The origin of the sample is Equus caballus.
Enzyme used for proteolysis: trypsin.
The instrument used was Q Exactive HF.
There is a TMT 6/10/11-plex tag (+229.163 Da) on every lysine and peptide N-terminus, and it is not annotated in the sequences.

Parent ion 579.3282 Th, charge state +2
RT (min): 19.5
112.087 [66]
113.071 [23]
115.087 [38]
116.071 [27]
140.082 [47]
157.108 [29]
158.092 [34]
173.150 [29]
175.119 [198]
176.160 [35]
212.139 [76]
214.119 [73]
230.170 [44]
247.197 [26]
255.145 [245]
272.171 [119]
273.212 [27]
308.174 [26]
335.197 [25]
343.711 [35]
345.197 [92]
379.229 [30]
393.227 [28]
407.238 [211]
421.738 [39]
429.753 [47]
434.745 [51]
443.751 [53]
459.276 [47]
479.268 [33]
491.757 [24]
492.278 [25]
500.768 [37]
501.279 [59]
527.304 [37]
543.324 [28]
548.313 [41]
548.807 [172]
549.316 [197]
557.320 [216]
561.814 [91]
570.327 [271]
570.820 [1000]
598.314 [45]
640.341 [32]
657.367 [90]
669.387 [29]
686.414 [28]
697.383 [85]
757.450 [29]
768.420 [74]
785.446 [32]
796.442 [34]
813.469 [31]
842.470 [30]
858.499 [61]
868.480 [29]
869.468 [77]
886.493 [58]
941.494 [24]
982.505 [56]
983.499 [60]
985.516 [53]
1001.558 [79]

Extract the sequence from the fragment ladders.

The 2+ precursor ion, m/z 579.3282, has neutral mass 1156.642 Da.

y series read C-terminus first; origin at water plus a proton (19.018):
y1 175.119: +156.101 = R
y2 272.171: +97.052 = P
y(n) 543.324: +271.153 = residues left unassigned
y(n) 657.367: +114.043 = N
y(n) 813.469: +156.102 = R
Difference between MH+ and the last y ion: 344.18 = D with the terminal +229.16

b series, N-terminal residue first, counted from a proton (1.007):
b1 345.197: +344.190 = D with the terminal +229.16
b(n) 785.446: +440.249 = residues left unassigned
b(n) 886.493: +101.047 = T
End of the b ladder to MH+ - H2O: 253.15 = a mass that would fit P + R

The complement of y 543.324 lies 170.11 from b 785.446: a mass that would fit A + V, or G + L/I

Putting the steps together: DRN[170.11]TPR. This is not a full sequence.

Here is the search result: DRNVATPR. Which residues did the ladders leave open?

170.11 Da is VA, whose residues add up to 170.106.
Its calculated mass is 1156.652 Da, and the precursor gives 1156.642.

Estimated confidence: 0.99
Fragment matches: {"y1": 175.12, "y2": 272.17, "y5": 543.32, "y6": 657.37, "y7": 813.47, "y7++": 407.24, "b1": 345.20, "b5": 785.45, "b5++": 393.23, "b6": 886.49, "b6++": 443.75, "b7++": 492.28, "y1-H2O": 157.11, "y1-NH3": 158.09, "y2-NH3": 255.15, "y4-NH3++": 214.12, "y6-NH3": 640.34, "y7-NH3": 796.44, "b3-NH3": 598.31, "b4-NH3": 697.38, "b5-NH3": 768.42, "b6-H2O": 868.48, "b6-NH3": 869.47, "b6-H2O++": 434.75, "a5": 757.45, "a6": 858.50, "p-H2O++": 570.33, "p-NH3++": 570.82, "R-NH3 immonium": 112.09, "cleaved tag": 230.17}